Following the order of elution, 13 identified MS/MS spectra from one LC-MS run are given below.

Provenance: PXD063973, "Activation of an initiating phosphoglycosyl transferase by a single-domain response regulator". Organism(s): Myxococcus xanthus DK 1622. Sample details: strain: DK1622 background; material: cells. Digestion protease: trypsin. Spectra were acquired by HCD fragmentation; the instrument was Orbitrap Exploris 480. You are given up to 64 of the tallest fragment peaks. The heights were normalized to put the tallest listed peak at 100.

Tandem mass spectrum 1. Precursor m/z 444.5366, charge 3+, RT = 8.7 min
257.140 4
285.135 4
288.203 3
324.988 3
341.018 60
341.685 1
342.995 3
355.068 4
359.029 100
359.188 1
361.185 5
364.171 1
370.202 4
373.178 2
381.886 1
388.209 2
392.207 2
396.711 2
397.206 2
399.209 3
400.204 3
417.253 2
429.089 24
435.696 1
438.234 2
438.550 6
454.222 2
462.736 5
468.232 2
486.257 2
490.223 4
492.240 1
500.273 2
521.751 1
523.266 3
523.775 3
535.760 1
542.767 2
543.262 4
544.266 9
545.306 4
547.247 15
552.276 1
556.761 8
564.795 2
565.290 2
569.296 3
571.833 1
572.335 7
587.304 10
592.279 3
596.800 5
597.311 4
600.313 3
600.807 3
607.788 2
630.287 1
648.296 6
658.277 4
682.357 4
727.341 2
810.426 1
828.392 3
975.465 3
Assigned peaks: 288.203: y2 +LR; 417.253: y3 +E; 545.306: y4 +Q; 682.357: y5 +H; 341.685: y5²⁺; 810.426: y6 +Q; 462.736: y7²⁺ +N; 544.266: y8²⁺ +Y; 396.711: y6-H2O²⁺; 397.206: y6-NH3²⁺; 454.222: y7-NH3²⁺; 535.760: y8-NH3²⁺
Ranking: {"DEYNQHQELR": 0.90}
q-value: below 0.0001
Further peaks fit a co-eluting peptide: DLKETPTGEDAR (3+), giving 361.185: y3; 486.257: b4; 490.223: y4; 547.247: y5; 587.304: b5; 648.296: y6

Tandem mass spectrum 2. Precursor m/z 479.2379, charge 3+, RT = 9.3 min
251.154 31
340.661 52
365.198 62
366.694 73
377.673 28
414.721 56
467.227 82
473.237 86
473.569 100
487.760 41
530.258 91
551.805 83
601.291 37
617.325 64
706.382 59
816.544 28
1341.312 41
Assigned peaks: 467.227: y3 +YER; 366.694: y5²⁺ +HK; 487.760: y7²⁺ +LE; 551.805: y8²⁺ +K; 617.325: y9²⁺ +M; 473.237: parent-H2O³⁺; 473.569: parent-NH3³⁺
Ranking: {"DSMKLEHKYER": 0.99}
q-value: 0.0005

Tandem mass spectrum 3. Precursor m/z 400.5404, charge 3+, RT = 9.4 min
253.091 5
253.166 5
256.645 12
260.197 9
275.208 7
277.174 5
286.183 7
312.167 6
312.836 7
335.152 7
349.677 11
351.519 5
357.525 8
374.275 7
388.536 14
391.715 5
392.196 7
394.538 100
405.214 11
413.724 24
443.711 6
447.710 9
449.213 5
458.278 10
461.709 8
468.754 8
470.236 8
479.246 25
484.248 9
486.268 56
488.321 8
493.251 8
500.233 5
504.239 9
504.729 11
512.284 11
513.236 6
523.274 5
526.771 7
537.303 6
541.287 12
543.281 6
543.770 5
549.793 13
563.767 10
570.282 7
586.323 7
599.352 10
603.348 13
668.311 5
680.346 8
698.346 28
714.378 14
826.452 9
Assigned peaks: 260.197: y2 +LK; 512.284: y4 +DH; 256.645: y4²⁺; 698.346: y6 +GE; 349.677: y6²⁺; 826.452: y7 +K; 413.724: y7²⁺; 479.246: y8²⁺ +M; 357.525: y9³⁺ +L; 405.214: y7-NH3²⁺; 470.236: y8-H2O²⁺; 541.287: b5-H2O; 461.709: b8-H2O²⁺; 394.538: parent-H2O³⁺; 253.091: internal DH
Ranking: {"ELMKGEDHLK": 0.99}
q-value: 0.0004
Further peaks fit a co-eluting peptide: LRSEIDNVKK (3+), giving 275.208: y2; 374.275: y3; 486.268: b4; 488.321: y4; 599.352: b5; 603.348: y5; 714.378: b6

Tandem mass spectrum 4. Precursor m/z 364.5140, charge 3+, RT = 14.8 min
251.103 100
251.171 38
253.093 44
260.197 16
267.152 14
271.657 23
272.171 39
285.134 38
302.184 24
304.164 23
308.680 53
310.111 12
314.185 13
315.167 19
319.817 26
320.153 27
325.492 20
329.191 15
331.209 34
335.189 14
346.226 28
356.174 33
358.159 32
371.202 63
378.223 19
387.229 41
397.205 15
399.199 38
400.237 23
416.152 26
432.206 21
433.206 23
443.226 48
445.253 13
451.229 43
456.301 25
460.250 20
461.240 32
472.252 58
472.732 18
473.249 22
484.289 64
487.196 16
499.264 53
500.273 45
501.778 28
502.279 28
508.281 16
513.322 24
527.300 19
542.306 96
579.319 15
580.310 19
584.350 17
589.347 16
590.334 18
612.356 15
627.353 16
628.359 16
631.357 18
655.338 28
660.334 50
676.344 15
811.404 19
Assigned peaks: 331.209: y3 +VGR; 460.250: y4 +E; 660.334: y6 +AE; 399.199: y7²⁺ +H; 472.732: y8²⁺ +F; 432.206: b3 +FFH; 314.185: y3-NH3; 443.226: y4-NH3; 267.152: a2
Ranking: {"FFHAEEVGR": 0.90}
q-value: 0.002

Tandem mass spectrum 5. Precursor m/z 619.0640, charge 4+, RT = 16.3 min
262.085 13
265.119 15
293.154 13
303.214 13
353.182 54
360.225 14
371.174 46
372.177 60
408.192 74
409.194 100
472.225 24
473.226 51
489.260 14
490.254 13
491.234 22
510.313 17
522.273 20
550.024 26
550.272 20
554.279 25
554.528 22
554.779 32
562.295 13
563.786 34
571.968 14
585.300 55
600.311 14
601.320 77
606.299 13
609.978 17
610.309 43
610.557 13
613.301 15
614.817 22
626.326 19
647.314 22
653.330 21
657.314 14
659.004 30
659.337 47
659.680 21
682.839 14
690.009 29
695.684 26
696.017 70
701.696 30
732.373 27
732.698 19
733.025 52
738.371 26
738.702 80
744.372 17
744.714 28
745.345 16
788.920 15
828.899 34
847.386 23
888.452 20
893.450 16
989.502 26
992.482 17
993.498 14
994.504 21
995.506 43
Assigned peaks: 360.225: y3 +NVK; 489.260: y4 +E; 626.326: y5 +H; 888.452: y7 +YV; 989.502: y8 +T; 563.786: y9²⁺ +H; 682.839: y11²⁺ +TH; 732.373: y12²⁺ +V; 788.920: y13²⁺ +L; 571.968: y14³⁺ +H; 609.978: y15³⁺ +N; 659.004: y16³⁺ +F; 701.696: y17³⁺ +Q; 744.372: y18³⁺ +Q; 554.779: y9-H2O²⁺; 353.182: b3-H2O; 992.482: b8-H2O; 993.498: b8-NH3; 614.817: parent-NH3⁴⁺; 659.337: y16³⁺ isotope
Ranking: {"ELQQFNHLVTHHTYVHENVK": 0.99}
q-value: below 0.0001

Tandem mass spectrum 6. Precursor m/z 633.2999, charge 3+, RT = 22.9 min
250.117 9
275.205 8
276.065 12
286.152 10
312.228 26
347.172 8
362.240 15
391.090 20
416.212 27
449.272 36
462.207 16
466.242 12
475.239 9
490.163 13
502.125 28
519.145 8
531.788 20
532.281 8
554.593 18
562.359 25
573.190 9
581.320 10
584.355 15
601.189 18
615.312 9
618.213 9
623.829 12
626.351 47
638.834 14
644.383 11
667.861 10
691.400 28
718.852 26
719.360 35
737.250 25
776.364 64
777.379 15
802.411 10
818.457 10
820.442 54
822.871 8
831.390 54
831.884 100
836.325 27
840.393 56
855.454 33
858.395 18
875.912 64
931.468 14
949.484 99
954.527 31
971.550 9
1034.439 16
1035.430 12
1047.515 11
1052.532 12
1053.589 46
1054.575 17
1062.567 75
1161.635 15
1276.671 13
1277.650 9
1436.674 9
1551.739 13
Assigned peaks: 275.205: y2 +KK; 362.240: y3 +S; 449.272: y4 +S; 562.359: y5 +L; 691.400: y6 +E; 820.442: y7 +E; 949.484: y8 +E; 1062.567: y9 +L; 531.788: y9²⁺; 1161.635: y10 +V; 581.320: y10²⁺; 1276.671: y11 +D; 638.834: y11²⁺; 718.852: y12²⁺ +C(cam); 776.364: y13²⁺ +D; 840.393: y14²⁺ +Q; 875.912: y15²⁺ +A; 347.172: b3 +FAQ; 737.250: b6 +DC(cam)D; 836.325: b7 +V; 931.468: y8-H2O; 466.242: y8-H2O²⁺; 831.390: y14-H2O²⁺; 831.884: y14-NH3²⁺; 276.065: internal DC(cam); 391.090: internal DC(cam)D; 490.163: internal DC(cam)DV; 719.360: y12²⁺ isotope
Ranking: {"FAQDC(cam)DVLEEELSSKK": 0.99}
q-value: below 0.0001
Further peaks fit a co-eluting peptide: LVVVTQPLPDGK (2+), giving 312.228: b3; 416.212: y4; 626.351: y6; 855.454: y8; 954.527: y9; 1053.589: y10

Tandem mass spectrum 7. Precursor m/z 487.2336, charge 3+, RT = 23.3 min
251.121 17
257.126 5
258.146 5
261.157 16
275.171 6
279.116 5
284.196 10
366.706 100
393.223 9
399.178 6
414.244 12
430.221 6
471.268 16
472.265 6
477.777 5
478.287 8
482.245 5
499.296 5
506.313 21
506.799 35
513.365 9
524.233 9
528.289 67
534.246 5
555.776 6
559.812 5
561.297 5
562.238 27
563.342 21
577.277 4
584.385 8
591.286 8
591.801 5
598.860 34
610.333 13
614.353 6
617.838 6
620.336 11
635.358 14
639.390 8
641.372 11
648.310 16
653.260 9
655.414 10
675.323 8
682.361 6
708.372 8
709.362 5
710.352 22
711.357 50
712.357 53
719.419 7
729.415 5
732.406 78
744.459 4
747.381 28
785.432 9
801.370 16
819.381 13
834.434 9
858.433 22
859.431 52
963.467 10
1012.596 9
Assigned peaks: 620.336: y5; 719.419: y6 +V; 834.434: y7 +D; 963.467: y8 +E; 482.245: y8²⁺; 555.776: y9²⁺ +F; 591.286: y10²⁺ +A; 279.116: b2 +MF; 251.121: a2
Ranking: {"MFAFEDVTESKR": 0.90}
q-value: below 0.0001
Further peaks fit a co-eluting peptide: HGGFYLGSIGGPAAR (3+), giving 399.178: b4; 414.244: y4; 471.268: y5; 528.289: y6; 562.238: b5; 641.372: y7; 675.323: b6; 785.432: y9; 819.381: b8

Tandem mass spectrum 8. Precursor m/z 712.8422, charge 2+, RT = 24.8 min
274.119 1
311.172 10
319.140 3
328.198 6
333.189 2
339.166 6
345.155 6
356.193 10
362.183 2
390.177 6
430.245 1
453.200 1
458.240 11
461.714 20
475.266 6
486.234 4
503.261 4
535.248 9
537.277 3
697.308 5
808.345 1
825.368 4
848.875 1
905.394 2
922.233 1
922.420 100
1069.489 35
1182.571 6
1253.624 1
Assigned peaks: 333.189: y3 +SAR; 537.277: y5 +GF; 697.308: y6 +C(cam); 825.368: y7 +Q; 922.420: y8 +P; 461.714: y8²⁺; 1069.489: y9 +F; 535.248: y9²⁺; 1182.571: y10 +L; 356.193: b4; 503.261: b5 +F; 808.345: y7-NH3; 905.394: y8-NH3; 453.200: y8-NH3²⁺; 339.166: b4-NH3; 486.234: b5-NH3; 328.198: a4; 475.266: a5
Ranking: {"GNALFPQC(cam)GFSAR": 0.99}
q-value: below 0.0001

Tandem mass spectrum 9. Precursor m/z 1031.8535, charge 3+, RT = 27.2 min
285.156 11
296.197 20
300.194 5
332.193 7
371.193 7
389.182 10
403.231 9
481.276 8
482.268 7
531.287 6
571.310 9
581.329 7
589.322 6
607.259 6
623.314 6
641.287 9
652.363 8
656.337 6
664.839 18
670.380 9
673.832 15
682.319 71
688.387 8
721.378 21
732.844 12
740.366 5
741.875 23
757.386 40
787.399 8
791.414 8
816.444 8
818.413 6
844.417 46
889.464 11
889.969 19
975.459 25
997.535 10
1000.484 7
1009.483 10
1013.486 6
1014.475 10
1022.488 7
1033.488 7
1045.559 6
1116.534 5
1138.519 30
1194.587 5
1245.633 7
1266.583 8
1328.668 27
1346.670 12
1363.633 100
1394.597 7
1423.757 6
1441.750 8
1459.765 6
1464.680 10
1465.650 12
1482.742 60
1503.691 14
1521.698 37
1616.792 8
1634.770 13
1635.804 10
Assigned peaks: 332.193: y3 +QGK; 403.231: y4 +A; 531.287: y5 +Q; 757.386: y7 +PE; 844.417: y8 +S; 975.459: y9 +M; 1138.519: y10 +Y; 1266.583: y11 +Q; 1363.633: y12 +P; 682.319: y12²⁺; 1464.680: y13 +T; 732.844: y13²⁺; 1521.698: y14 +G; 1634.770: y15 +I; 300.194: b3 +VLS; 589.322: b6 +STT; 688.387: b7 +V; 816.444: b8 +Q; 1045.559: b10 +TQ; 1245.633: b12 +EA; 1346.670: b13 +T; 1459.765: b14 +I; 740.366: y7-NH3; 1503.691: y14-H2O; 1616.792: y15-H2O; 1194.587: y22-H2O²⁺; 571.310: b6-H2O; 670.380: b7-H2O; 1328.668: b13-H2O; 1441.750: b14-H2O; 389.182: internal PQY; 607.259: internal PQYMS
Ranking: {"VLSSTTVQTQEATIIGTPQYMSPEQAQGK": 0.99}
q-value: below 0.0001

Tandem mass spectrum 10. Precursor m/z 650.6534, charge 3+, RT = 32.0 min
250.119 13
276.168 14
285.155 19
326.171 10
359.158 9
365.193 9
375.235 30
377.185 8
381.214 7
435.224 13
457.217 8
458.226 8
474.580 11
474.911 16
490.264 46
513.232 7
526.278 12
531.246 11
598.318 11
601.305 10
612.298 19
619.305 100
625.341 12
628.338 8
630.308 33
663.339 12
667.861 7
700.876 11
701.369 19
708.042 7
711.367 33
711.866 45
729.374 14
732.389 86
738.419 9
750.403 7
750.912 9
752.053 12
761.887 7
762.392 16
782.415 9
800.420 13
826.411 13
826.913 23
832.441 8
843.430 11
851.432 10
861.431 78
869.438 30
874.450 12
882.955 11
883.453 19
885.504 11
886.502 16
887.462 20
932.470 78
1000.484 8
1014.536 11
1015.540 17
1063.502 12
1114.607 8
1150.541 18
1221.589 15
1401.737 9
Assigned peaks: 276.168: y2 +TR; 375.235: y3 +V; 490.264: y4 +D; 619.305: y5 +E; 732.389: y6 +I; 861.431: y7 +E; 932.470: y8 +A; 1063.502: y9 +M; 1150.541: y10 +S; 1221.589: y11 +A; 531.246: b5; 630.308: b6 +V; 729.374: b7 +V; 800.420: b8 +A; 887.462: b9 +S; 601.305: y5-H2O; 843.430: y7-H2O; 458.226: y8-NH3²⁺; 701.369: y13-H2O²⁺; 513.232: b5-H2O; 612.298: b6-H2O; 711.367: b7-H2O; 782.415: b8-H2O; 869.438: b9-H2O; 1000.484: b10-H2O; 359.158: internal TEQ
Ranking: {"TATEQVVASMAEIEDVTR": 0.99}
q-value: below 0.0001

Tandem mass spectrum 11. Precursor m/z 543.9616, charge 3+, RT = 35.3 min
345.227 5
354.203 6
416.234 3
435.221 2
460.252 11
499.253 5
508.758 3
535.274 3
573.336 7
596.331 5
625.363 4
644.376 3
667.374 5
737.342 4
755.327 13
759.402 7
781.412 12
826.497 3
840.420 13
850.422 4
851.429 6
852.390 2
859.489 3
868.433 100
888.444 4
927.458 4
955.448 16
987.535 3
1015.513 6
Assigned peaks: 345.227: y3 +AVR; 460.252: y4 +D; 573.336: y5 +L; 644.376: y6 +A; 759.402: y7 +D; 888.444: y8 +E; 625.363: b6-H2O
Ranking: {"LLVSTEVEDALDAVR": 0.90}
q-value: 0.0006

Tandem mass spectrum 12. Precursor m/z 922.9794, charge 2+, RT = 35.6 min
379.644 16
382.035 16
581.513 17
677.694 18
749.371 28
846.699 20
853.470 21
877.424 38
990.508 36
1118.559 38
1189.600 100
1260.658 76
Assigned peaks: 749.371: y7; 877.424: y8 +Q; 990.508: y9 +L; 1118.559: y10 +Q; 1189.600: y11 +A; 1260.658: y12 +A
Ranking: {"AALDTLAAQLQSMEAVGR": 0.90}
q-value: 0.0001

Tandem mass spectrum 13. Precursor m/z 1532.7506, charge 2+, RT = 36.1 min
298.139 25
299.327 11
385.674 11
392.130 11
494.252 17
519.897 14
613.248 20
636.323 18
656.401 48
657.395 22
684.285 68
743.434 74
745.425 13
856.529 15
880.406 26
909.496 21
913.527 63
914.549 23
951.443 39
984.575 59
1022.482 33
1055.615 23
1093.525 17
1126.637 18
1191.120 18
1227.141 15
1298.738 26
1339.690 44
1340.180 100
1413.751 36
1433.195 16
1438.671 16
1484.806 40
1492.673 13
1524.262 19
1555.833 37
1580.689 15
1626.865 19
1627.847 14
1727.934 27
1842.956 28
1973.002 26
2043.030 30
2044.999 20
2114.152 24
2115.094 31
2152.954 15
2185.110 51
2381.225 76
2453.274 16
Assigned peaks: 656.401: y6; 743.434: y7 +S; 856.529: y8 +L; 913.527: y9 +G; 984.575: y10 +A; 1055.615: y11 +A; 1126.637: y12 +A; 1298.738: y14 +TA; 1413.751: y15 +D; 1484.806: y16 +A; 1555.833: y17 +A; 1626.865: y18 +A; 1727.934: y19 +T; 1842.956: y20 +D; 2043.030: y22 +AE; 2185.110: y24 +AA; 2381.225: y26 +PV; 1191.120: y26²⁺; 1339.690: y29²⁺ +PEA; 613.248: b6; 684.285: b7 +A; 880.406: b9 +PV; 951.443: b10 +A; 1022.482: b11 +A; 1093.525: b12 +A; 1580.689: b17; 1524.262: parent-NH3²⁺; 298.139: internal PEA; 1340.180: y29²⁺ isotope
Ranking: {"AEGEPEAPVAAAEDTAAADTAAAAGLSPADLLK": 0.99}
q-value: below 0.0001